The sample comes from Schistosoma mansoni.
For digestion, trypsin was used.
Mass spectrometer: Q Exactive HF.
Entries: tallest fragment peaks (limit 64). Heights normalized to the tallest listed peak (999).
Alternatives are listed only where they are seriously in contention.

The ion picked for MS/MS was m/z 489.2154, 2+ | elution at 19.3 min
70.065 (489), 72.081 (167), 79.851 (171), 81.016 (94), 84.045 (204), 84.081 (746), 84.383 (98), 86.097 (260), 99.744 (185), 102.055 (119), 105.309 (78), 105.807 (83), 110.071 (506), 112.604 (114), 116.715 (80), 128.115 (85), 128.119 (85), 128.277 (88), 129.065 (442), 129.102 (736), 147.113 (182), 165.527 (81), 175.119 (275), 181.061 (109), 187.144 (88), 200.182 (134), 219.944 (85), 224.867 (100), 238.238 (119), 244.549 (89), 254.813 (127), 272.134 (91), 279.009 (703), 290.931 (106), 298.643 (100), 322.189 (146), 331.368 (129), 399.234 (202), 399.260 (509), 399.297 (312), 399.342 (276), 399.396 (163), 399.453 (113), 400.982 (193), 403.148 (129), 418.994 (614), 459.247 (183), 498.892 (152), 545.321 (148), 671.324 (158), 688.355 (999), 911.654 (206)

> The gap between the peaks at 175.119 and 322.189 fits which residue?
The gap equals 147.070 and corresponds to phenylalanine (F), which has a residue mass of 147.068.

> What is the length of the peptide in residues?
Number of residues: 8.

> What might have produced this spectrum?
- EC[Carbamidomethyl]GATHFR - 95%

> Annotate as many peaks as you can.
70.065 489 unknown
72.081 167 unknown
79.851 171 unknown
81.016 94 unknown
84.045 204 imm E-H2O
84.081 746 unknown
84.383 98 unknown
86.097 260 unknown
99.744 185 unknown
102.055 119 a1
105.309 78 unknown
105.807 83 unknown
110.071 506 imm H
112.604 114 unknown
116.715 80 unknown
128.115 85 unknown
128.119 85 unknown
128.277 88 unknown
129.065 442 unknown
129.102 736 unknown
147.113 182 unknown
165.527 81 unknown
175.119 275 y1
181.061 109 unknown
187.144 88 unknown
200.182 134 unknown
219.944 85 unknown
224.867 100 unknown
238.238 119 unknown
244.549 89 unknown
254.813 127 unknown
272.134 91 y4-NH3²⁺
279.009 703 unknown
290.931 106 unknown
298.643 100 unknown
322.189 146 y2
331.368 129 unknown
399.234 202 unknown
399.260 509 unknown
399.297 312 unknown
399.342 276 unknown
399.396 163 unknown
399.453 113 unknown
400.982 193 unknown
403.148 129 unknown
418.994 614 unknown
459.247 183 y3
498.892 152 unknown
545.321 148 unknown
671.324 158 y6-NH3
688.355 999 y6
911.654 206 unknown

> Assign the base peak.
The annotation at m/z 688.355 is y6, which stands for the last 6 residues (GATHFR), charge 1+.

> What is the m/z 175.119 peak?
m/z: 175.119 | Ion: y1 | Description: the last residue (R), charge 1+

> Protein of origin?
Basement membrane-specific heparan sulfate proteoglycan core protein (A0A5K4FGK9), residues 2230 to 2237; number of other genes with the same peptide: 3.

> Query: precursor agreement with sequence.
-2.3 ppm, based on a calculated m/z of 489.2165.